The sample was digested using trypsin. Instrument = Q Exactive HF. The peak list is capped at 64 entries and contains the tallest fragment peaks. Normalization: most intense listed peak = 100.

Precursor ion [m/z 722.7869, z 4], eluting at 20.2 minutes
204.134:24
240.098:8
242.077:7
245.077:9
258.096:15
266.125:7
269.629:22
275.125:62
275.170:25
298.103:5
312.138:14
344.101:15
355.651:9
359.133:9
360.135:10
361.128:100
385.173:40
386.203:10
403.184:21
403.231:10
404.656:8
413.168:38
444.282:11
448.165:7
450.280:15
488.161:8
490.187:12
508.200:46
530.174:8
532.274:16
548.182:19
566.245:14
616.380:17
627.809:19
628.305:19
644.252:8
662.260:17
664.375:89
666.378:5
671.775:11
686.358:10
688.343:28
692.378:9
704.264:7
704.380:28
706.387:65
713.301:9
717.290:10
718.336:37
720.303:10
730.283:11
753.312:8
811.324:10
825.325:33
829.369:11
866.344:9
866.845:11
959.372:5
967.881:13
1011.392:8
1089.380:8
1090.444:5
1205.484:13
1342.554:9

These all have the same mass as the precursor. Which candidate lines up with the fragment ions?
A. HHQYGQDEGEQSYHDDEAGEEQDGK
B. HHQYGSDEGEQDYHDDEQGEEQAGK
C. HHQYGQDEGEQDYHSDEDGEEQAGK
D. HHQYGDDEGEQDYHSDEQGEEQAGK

Answer: B, HHQYGSDEGEQDYHDDEQGEEQAGK. Count of matched b and y ions: 6 for A, 18 for B, 10 for C and 10 for D.

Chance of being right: 0.99
Ions assigned: {"y_2": 204.134, "b_2": 275.125, "y_3": 275.170, "b_5++": 312.138, "b_6++": 355.651, "b_3-H2O": 385.173, "y_4-NH3": 386.203, "b_3": 403.184, "y_4": 403.231, "b_7-NH3++": 404.656, "b_7++": 413.168, "int(DDEQ)": 488.161, "y_5": 532.274, "b_4": 566.245, "y_12++": 671.775, "y_7": 718.336, "y_13++": 753.312, "b_7": 825.325, "y_8-NH3": 829.369, "y_15-NH3++": 866.344, "y_15-NH3++ M+1": 866.845, "y_17-NH3++": 959.372, "y_17++": 967.881, "b_9": 1011.392, "y_11": 1205.484, "y_12": 1342.554}